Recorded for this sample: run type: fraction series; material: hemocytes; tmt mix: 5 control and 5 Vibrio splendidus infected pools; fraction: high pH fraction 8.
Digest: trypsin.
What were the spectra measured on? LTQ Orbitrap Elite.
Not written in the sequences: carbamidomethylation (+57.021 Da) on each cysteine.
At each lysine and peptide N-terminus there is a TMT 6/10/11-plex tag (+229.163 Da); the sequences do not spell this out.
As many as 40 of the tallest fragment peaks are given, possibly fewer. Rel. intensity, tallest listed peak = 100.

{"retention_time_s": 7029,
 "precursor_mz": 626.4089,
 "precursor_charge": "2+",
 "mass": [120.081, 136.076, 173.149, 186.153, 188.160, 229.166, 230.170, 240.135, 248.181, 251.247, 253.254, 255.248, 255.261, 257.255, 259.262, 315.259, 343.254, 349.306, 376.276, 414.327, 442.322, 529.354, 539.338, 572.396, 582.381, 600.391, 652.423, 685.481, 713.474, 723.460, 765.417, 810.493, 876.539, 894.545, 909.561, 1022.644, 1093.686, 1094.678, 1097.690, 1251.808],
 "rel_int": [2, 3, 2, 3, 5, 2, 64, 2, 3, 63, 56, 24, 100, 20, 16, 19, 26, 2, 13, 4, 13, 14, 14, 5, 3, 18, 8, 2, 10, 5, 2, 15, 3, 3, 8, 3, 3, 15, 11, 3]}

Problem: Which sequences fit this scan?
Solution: LVSALYK 99%

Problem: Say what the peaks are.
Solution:
136.076	Imm-Y
230.170	intact tag
315.259	a1
343.254	b1
376.276	y1
414.327	a2
442.322	b2
529.354	b3
539.338	y2
572.396	a4
582.381	b4-H2O
600.391	b4
652.423	y3
685.481	a5
713.474	b5
723.460	y4
810.493	y5
876.539	b6
909.561	y6
1251.808	precursor

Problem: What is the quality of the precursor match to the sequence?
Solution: That is an error of +2.3 ppm, since the calculated m/z is 626.4075.

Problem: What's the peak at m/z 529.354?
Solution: The ion at m/z 529.354 is b3, corresponding to the first 3 residues (LVS), charge 1+.

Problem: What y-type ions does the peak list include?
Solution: y1, y2, y3, y4, y5 and y6.